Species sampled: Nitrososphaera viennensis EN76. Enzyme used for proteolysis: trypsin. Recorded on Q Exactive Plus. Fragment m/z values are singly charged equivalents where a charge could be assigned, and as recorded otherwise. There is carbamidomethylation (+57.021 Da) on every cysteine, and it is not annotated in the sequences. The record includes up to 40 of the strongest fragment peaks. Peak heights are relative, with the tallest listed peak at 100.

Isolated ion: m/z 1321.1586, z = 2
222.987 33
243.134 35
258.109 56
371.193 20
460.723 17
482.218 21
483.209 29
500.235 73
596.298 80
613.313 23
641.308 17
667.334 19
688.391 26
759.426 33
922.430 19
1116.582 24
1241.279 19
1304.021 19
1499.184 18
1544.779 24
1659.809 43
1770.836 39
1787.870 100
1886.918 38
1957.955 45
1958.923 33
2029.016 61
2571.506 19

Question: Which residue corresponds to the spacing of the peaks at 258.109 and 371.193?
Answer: Taking the difference yields 113.084, in agreement with leucine or isoleucine (L/I), residue mass 113.084.

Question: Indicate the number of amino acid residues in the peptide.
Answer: Peptide length = 24 residues.

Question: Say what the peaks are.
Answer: 243.134 (internal EL), 258.109 (b2), 371.193 (b3), 482.218 (b4-H2O), 483.209 (b4-NH3), 500.235 (b4), 596.298 (b5-NH3), 613.313 (b5), 667.334 (b6-NH3), 688.391 (y6), 759.426 (y7), 1116.582 (y10), 1544.779 (y14), 1659.809 (y15), 1770.836 (y16-NH3), 1787.870 (y16), 1886.918 (y17), 1957.955 (y18), 2029.016 (y19)

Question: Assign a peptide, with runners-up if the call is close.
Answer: {"QELEIAAVQDADEIELDAAELEVK": 0.99}

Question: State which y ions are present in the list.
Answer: y6, y7, y10, y14, y15, y16, y17, y18 and y19.